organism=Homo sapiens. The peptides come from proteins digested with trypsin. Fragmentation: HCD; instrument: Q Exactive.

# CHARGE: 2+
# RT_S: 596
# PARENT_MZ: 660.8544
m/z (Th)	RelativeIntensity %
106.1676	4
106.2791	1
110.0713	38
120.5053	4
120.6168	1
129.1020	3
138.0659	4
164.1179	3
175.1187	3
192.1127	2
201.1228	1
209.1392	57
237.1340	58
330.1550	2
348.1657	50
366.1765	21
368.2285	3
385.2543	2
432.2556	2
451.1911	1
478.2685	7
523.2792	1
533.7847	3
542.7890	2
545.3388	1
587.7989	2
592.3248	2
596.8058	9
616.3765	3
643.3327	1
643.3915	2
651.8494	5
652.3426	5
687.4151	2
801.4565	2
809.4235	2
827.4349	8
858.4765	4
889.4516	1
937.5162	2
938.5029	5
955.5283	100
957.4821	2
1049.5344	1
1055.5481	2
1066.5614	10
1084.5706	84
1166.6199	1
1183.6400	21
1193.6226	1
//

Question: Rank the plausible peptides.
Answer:
1) HVEPGNAAIREK, probability 0.99

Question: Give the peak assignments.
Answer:
955.5283	y9
1084.5706	y10
237.1340	b2
209.1392	a2
348.1657	b3-H2O
110.0713	immonium H
366.1765	b3
1183.6400	y11
1066.5614	y10-H2O
478.2685	y9(2+)
652.3426	prec-NH3(2+)
651.8494	prec-H2O(2+)
938.5029	y9-NH3
858.4765	y8
533.7847	y10-H2O(2+)
129.1020	y1-H2O
616.3765	y5
687.4151	y6
592.3248	y11(2+)
542.7890	y10(2+)
937.5162	y9-H2O
432.2556	y3
801.4565	y7
587.7989	b11(2+)
889.4516	b9
545.3388	y4
523.2792	b10(2+)
1166.6199	y11-NH3

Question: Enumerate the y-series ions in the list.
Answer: y3, y4, y5, y6, y7, y8, y9, y10 and y11.

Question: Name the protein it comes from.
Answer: Hydroxyacylglutathione hydrolase, mitochondrial (HAGH, Q16775), residues 233 to 244.

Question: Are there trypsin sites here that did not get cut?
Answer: 1 skipped, after R10.